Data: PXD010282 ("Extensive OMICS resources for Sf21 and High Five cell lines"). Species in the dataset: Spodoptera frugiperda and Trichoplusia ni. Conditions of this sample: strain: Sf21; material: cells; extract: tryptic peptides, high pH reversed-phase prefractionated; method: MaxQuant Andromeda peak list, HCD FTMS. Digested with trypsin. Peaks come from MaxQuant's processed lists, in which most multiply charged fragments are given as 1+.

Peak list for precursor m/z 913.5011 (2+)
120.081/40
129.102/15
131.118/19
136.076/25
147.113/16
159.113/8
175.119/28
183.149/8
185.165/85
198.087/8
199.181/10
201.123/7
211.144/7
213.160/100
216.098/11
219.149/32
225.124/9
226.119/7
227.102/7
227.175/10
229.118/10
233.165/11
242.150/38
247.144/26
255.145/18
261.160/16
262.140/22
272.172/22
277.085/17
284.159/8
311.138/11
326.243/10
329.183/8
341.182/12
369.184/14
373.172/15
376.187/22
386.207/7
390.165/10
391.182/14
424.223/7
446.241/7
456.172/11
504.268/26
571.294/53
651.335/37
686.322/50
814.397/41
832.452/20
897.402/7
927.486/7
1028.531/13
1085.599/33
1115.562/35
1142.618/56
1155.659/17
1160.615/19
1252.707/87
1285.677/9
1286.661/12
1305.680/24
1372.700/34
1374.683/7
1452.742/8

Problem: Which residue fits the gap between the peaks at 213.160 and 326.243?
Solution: The spacing of 113.083 matches leucine or isoleucine (L/I), whose residue mass is 113.084.

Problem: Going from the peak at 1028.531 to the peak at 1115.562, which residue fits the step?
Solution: With a residue mass of 87.032, serine (S) matches the gap of 87.031.

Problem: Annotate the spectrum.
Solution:
mz,ion
147.113,y1 +K
262.140,y2 +D
391.182,y3 +E
504.268,y4 +L
651.335,y5 +F
814.397,y6 +Y
927.486,y7 +I
1028.531,y8 +T
1115.562,y9 +S
1285.677,y11 +GI
1372.700,y12 +S
213.160,b2 +VI
326.243,b3 +I
129.102,y1-H2O
373.172,y3-H2O
185.165,a2
329.183,internal IQS
386.207,internal IQSG
424.223,internal IYF
120.081,imm F
136.076,imm Y

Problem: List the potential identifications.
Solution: VIIQSGISTIYFLEDK (confident, 99%)

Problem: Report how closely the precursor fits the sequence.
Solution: By calculation the m/z is 913.5009, which means an error of +0.2 ppm.

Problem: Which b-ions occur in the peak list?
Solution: b2 and b3.